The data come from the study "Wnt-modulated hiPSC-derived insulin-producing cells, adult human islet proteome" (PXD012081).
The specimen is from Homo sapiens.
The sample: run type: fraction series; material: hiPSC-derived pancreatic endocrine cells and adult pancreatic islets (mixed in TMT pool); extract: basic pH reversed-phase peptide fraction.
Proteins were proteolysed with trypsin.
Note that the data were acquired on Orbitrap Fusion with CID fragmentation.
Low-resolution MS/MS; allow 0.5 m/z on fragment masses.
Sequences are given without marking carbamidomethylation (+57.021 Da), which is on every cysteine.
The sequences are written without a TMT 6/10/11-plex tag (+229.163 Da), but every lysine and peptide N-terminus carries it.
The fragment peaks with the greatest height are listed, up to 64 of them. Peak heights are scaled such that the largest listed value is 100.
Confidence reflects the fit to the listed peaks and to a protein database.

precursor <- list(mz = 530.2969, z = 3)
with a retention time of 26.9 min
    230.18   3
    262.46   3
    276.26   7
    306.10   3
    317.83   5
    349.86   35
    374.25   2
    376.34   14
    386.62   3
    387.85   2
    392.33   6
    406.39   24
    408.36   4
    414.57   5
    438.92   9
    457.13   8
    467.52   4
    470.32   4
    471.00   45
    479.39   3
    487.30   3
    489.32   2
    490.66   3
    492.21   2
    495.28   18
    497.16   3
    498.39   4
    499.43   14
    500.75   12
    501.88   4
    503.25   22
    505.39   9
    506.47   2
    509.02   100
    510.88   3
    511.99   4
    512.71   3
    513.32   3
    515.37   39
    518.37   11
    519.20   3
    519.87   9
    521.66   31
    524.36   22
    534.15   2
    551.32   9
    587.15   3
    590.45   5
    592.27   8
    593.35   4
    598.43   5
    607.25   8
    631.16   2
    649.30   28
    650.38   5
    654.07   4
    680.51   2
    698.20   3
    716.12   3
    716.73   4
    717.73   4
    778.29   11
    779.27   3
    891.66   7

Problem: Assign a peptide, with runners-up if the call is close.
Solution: IAHM[Oxidation]LEGSEK, probability 0.99

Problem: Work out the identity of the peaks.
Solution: b4²⁺ (349.86), y1 (376.34), b5²⁺ (406.39), b6²⁺ (471.00), y2-H2O (487.30), b7²⁺ (499.43), y2 (505.39), y2 13C (506.47), y7²⁺ (519.87), prec-H2O³⁺ (524.36), b3 (551.32), y3 (592.27), y3 13C (593.35), y4 (649.30), y4 13C (650.38), y5 (778.29), y5 13C (779.27)

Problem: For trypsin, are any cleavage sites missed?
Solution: Zero.

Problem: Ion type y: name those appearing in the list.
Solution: y1, y2, y3, y4, y5 and y7.

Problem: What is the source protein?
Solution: PI-PLC X domain-containing protein 1 (PLCXD1, Q9NUJ7), residues 107 to 116.